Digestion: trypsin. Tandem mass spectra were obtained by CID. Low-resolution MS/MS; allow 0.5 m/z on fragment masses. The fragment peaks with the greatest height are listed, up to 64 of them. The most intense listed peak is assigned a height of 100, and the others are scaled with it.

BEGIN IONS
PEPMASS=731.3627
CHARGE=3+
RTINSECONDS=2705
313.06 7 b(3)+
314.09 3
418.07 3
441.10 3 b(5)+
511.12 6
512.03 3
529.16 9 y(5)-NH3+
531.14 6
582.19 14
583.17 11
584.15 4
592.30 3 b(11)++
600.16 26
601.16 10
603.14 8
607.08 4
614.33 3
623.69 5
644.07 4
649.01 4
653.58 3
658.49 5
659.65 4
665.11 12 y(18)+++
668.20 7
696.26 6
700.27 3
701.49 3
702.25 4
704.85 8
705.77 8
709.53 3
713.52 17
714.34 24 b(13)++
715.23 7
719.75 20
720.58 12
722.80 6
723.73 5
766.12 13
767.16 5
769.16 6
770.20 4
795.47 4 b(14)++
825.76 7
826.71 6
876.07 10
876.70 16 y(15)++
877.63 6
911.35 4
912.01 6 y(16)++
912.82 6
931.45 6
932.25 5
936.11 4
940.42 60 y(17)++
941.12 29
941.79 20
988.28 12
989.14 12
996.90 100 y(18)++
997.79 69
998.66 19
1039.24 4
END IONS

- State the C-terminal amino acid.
  Lysine, symbol K.

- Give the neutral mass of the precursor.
  Result 2191.066 Da; calc: (m/z − 1.00728) × 3.

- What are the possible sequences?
  AQLGATLNHYNNEYGNAITK - 0.99